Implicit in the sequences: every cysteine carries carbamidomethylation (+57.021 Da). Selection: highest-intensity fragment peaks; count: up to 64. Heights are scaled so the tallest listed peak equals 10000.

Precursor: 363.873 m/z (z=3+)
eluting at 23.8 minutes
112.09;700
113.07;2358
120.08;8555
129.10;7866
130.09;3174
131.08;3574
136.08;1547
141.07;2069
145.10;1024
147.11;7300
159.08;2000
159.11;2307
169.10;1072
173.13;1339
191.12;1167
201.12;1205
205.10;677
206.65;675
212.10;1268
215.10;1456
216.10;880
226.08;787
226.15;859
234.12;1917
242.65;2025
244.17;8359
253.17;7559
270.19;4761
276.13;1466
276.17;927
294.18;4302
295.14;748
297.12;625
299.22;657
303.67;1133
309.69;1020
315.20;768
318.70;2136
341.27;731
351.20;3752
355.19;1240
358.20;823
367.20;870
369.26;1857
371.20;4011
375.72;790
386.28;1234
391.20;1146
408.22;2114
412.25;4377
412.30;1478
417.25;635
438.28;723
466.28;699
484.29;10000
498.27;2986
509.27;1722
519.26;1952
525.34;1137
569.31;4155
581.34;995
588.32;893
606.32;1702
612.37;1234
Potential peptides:
1. LRVDPTNFK [confident, 99%]
Mods: none; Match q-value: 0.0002; Precursor neutral mass: 1088.597 Da
Peaks accounted for: 484.29 b4 | 120.08 immonium F | 129.10 y1-H2O | 253.17 b2-NH3 | 147.11 y1 | 270.19 b2 | 294.18 y2 | 371.20 int(RVD) | 130.09 y1-NH3 | 408.22 y3 | 242.65 b4++ | 369.26 b3 | 509.27 y4 | 606.32 y5 | 215.10 int(VD) | 391.20 y3-NH3 | 303.67 y5++ | 581.34 b5 | 276.17 y2-H2O | 588.32 y5-H2O | 216.10 int(TN) | 341.27 a3 | 112.09 immonium R-NH3 | 466.28 b4-H2O

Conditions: Sample: Salmo salar. Conditions of this sample: material: blood serum. enzyme=trypsin. Acquisition: HCD on Q Exactive.